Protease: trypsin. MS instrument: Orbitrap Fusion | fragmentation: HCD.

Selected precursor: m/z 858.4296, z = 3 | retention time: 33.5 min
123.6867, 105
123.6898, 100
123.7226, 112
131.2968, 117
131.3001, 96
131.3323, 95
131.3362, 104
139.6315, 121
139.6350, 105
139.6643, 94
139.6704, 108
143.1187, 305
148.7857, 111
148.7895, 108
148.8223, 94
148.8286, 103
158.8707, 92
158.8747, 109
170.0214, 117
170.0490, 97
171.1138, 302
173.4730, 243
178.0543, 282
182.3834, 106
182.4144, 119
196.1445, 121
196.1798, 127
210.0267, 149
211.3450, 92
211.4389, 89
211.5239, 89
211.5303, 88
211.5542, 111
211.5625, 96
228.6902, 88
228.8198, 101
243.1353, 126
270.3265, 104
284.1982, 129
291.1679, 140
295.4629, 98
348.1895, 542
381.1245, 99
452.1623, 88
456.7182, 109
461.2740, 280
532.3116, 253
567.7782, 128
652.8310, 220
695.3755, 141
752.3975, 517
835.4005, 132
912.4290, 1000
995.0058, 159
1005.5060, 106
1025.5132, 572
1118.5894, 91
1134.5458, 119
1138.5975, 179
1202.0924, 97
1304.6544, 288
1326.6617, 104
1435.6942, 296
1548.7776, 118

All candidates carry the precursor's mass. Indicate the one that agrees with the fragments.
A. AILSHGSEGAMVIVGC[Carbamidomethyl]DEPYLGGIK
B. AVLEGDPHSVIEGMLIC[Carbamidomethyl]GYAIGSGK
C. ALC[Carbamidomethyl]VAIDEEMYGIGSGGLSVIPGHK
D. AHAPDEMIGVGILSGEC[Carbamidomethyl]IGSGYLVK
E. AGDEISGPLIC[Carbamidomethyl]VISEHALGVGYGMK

B. Looking at matched b and y ions, we get 0 for A, 21 for B, 0 for C, 2 for D and 0 for E.

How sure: 99%
Assigned peaks: 291.1679 [y3] | 348.1895 [y4] | 461.2740 [y5] | 532.3116 [y6] | 695.3755 [y7] | 752.3975 [y8] | 912.4290 [y9] | 456.7182 [y9++] | 1025.5132 [y10] | 1138.5975 [y11] | 1326.6617 [y13] | 995.0058 [y19++] | 1202.0924 [y23++] | 171.1138 [b2] | 284.1982 [b3] | 1005.5060 [b10] | 1118.5894 [b11] | 1304.6544 [b13] | 652.8310 [b13++] | 1435.6942 [b14] | 1548.7776 [b15] | 143.1187 [a2] | 243.1353 [int(LE)] | 381.1245 [int(C[Carbamidomethyl]GY)] | 452.1623 [int(C[Carbamidomethyl]GYA)]